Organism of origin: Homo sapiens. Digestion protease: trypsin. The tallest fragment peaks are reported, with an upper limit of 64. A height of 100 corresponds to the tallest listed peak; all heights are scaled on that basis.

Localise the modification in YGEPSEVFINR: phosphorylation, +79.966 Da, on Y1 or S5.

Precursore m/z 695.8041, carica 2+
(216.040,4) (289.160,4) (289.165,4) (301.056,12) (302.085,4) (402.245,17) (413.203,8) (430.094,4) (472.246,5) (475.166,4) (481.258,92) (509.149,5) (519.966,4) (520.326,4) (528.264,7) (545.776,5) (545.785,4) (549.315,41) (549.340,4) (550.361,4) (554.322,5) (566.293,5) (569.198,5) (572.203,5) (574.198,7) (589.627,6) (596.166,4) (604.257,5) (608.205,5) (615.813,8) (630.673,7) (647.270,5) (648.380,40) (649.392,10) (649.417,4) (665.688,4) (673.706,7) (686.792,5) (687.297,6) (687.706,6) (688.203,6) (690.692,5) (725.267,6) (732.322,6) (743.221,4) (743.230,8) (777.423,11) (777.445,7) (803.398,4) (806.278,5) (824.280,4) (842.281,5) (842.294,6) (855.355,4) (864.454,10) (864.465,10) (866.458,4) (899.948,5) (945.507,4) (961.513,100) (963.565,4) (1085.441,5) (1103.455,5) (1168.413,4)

The modification lies on Y1, hence Y(ph)GEPSEVFINR. The ions b2 at 301.056, y8++ at 481.258 and y8 at 961.513 fit Y1 and not S5.

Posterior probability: 99%
Ions assigned:
216.040: a1
289.160: y2
301.056: b2
402.245: y3
413.203: internal PSEV
430.094: b3
472.246: y8-H2O++
481.258: y8++
509.149: b4-H2O
545.776: y9++
549.315: y4
596.166: b5-H2O
648.380: y5
686.792: prec-H2O++
687.297: prec-NH3++
743.230: b6
777.423: y6
824.280: b7-H2O
842.294: b7
864.454: y7
961.513: y8